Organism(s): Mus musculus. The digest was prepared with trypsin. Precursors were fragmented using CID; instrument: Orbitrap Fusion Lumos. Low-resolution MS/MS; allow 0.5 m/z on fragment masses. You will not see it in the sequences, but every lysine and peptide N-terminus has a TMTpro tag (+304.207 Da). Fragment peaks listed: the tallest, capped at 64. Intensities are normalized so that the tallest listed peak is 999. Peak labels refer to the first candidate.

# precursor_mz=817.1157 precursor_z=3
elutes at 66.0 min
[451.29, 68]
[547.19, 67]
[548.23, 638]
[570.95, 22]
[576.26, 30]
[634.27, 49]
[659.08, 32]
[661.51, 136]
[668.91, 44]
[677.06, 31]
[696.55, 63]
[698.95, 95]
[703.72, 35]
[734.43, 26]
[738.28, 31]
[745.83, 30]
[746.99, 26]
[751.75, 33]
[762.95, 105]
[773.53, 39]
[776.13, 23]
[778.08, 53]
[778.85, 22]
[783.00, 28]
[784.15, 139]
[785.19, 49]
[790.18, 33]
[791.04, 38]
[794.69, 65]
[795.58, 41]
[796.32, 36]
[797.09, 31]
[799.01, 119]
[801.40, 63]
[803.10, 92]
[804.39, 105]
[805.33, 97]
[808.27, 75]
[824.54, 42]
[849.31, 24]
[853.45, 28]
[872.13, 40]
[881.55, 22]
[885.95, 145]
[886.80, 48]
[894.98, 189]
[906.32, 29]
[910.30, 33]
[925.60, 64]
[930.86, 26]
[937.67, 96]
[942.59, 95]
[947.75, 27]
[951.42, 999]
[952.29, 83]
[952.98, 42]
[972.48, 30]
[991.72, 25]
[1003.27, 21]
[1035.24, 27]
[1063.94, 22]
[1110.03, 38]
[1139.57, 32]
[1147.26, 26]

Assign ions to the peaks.
951.42 -> b14^2; 548.23 -> y2; 894.98 -> b13^2; 885.95 -> b13-H2O^2; 661.51 -> y3; 799.01 -> y11^2; 762.95 -> b11^2; 804.39 -> b12-H2O^2; 942.59 -> b14-H2O^2; 698.95 -> b10^2; 451.29 -> y1; 925.60 -> y5; 824.54 -> y4; 1139.57 -> b8; 853.45 -> b5

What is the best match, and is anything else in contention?
HNPTVTGQQEQTYLPK
Est. probability: 99%
Lower-ranked matches: none

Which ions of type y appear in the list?
y1, y2, y3, y4, y5 and y11.

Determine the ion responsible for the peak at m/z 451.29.
It is y1 at m/z 451.29: the last residue (K), charge 1+.